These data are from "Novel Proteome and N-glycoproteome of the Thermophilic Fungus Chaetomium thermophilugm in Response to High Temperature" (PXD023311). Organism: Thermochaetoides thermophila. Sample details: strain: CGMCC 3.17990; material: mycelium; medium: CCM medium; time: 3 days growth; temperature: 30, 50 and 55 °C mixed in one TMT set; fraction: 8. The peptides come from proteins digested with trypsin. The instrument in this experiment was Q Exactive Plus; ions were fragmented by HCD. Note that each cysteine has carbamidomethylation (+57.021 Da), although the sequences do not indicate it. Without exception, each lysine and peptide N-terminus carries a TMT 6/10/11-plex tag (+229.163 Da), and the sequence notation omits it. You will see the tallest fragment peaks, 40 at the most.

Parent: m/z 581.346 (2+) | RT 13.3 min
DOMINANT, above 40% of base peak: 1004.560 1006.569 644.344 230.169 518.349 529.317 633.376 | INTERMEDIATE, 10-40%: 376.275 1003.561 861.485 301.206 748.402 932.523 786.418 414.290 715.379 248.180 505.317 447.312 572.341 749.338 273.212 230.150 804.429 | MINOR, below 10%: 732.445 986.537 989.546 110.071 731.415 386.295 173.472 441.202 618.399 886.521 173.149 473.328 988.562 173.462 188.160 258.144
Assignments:
230.169,tag ion
273.212,a1
301.206,b1
376.275,y1
386.295,a2
414.290,b2
447.312,y2
518.349,y3
529.317,b3
572.341,parent-H2O^2+
633.376,y4
644.344,b4
715.379,b5
748.402,y5
786.418,b6
861.485,y6
Top hit: ALDDAAK (0.99)
Formula: C45[13C]8H90N10[15N]2O16
Explained intensity: 57%
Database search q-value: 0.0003
From protein: tRNA ligase (CTHT_0034810, G0S6G2)
Organism: Chaetomium thermophilum